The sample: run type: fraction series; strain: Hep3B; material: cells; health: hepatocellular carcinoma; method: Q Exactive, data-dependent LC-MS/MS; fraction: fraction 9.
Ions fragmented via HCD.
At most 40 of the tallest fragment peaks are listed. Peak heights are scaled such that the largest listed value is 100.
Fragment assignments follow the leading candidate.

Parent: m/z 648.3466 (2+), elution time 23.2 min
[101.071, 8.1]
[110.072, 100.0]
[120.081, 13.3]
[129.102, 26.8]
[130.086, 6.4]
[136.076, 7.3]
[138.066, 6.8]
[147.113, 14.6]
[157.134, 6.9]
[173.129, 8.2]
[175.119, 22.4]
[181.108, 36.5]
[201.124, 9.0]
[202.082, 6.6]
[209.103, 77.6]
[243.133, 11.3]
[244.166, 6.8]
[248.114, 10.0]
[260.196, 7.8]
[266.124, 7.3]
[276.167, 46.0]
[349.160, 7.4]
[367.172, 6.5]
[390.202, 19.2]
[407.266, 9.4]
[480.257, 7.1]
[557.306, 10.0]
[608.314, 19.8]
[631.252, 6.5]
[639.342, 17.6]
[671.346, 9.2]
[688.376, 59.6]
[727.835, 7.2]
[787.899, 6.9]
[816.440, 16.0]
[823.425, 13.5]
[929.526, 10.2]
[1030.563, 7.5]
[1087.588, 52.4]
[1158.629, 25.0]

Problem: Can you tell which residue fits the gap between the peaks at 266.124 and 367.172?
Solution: Difference 101.048, in line with threonine (T) (residue mass 101.048).

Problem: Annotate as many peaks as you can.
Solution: 101.07 (imm(Q)), 110.07 (imm(H)), 120.08 (imm(F)), 175.12 (y1), 181.11 (a2), 209.10 (b2), 248.11 (b3-H2O), 266.12 (b3), 349.16 (b4-H2O), 367.17 (b4), 480.26 (b5), 608.31 (b6), 639.34 (parent-H2O++), 671.35 (y6-NH3), 688.38 (y6), 816.44 (y7), 929.53 (y8), 1030.56 (y9), 1087.59 (y10), 1158.63 (y11)

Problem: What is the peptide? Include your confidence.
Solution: HAGTLQPPFTAR
Certainty: secure, 99%
Alternative assignments: nothing close

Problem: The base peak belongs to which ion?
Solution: What appears at m/z 110.072 is imm(H), namely the immonium ion of histidine.

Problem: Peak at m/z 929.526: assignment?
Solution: The signal at m/z 929.526 is annotated y8: the last 8 residues (LQPPFTAR), charge 1+.